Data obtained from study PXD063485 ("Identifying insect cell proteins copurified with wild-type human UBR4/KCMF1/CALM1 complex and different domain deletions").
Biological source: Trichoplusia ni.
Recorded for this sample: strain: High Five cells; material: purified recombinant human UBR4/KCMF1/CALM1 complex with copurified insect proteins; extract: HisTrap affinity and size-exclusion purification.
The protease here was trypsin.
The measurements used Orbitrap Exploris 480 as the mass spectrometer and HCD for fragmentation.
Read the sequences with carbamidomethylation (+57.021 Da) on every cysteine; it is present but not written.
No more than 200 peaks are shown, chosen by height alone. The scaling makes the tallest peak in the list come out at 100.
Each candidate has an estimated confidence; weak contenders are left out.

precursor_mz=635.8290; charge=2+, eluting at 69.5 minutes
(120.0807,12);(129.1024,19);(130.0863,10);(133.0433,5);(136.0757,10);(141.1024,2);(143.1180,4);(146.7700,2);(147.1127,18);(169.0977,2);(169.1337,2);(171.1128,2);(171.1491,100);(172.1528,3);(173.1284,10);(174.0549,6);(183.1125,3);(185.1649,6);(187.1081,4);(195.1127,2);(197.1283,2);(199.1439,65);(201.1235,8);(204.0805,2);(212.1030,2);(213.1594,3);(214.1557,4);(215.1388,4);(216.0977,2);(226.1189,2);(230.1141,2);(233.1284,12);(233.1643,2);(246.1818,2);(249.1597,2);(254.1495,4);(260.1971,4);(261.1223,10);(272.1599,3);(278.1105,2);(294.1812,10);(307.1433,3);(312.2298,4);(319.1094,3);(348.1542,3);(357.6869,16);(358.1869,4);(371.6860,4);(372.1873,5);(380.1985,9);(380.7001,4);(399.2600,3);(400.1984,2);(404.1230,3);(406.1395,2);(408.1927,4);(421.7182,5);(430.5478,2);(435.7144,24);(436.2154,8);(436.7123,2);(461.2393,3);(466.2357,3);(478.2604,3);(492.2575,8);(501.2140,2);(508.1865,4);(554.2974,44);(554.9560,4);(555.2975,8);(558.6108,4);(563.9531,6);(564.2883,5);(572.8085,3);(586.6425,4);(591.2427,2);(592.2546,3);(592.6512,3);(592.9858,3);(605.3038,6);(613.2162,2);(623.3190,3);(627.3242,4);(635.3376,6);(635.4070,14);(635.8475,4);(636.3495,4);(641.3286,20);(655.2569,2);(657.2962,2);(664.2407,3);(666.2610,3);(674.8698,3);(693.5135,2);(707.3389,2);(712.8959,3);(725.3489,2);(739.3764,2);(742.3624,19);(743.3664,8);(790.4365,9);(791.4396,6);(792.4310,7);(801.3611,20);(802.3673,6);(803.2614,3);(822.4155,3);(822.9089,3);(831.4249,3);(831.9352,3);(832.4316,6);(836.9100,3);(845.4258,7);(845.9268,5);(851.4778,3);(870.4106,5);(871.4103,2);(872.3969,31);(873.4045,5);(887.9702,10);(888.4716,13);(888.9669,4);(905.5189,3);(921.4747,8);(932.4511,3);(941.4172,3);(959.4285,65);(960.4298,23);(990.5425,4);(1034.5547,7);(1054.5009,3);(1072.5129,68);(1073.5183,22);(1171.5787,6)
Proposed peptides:
1. VVLSACSPYFK [99%]
Calculated mass: 1269.6427 Da; Precursor error: +0.6 ppm; Matched intensity: 62%; Bond coverage: 9 of 10; From protein: Uncharacterized protein LOC113491731 isoform X1 (LOC113491731, A0A7E5V8R6); Residues: 53-63; Observed mass: 1269.643 Da
Fragment assignments: [(147.1127, "y1"), (294.1812, "y2"), (554.2974, "y4"), (641.3286, "y5"), (801.3611, "y6"), (872.3969, "y7"), (959.4285, "y8"), (1072.5129, "y9"), (1171.5787, "y10"), (199.1439, "b2"), (312.2298, "b3"), (399.2600, "b4"), (129.1024, "y1-H2O"), (130.0863, "y1-NH3"), (623.3190, "y5-H2O"), (941.4172, "y8-H2O"), (1054.5009, "y9-H2O"), (171.1491, "a2"), (173.1284, "internal LS-CO"), (183.1125, "internal LS-H2O"), (185.1649, "internal VL-CO"), (201.1235, "internal LS"), (213.1594, "internal VL"), (233.1284, "internal PY-CO"), (254.1495, "internal LSA-H2O"), (261.1223, "internal PY"), (272.1599, "internal LSA"), (319.1094, "internal SAC"), (348.1542, "internal SPY"), (406.1395, "internal SACS"), (408.1927, "internal PYF"), (508.1865, "internal CSPY"), (120.0807, "imm(F)"), (133.0433, "imm(C(cam))"), (136.0757, "imm(Y)"), (172.1528, "a2 M+1"), (555.2975, "y4 M+1"), (802.3673, "y6 M+1"), (873.4045, "y7 M+1"), (960.4298, "y8 M+1"), (1073.5183, "y9 M+1")]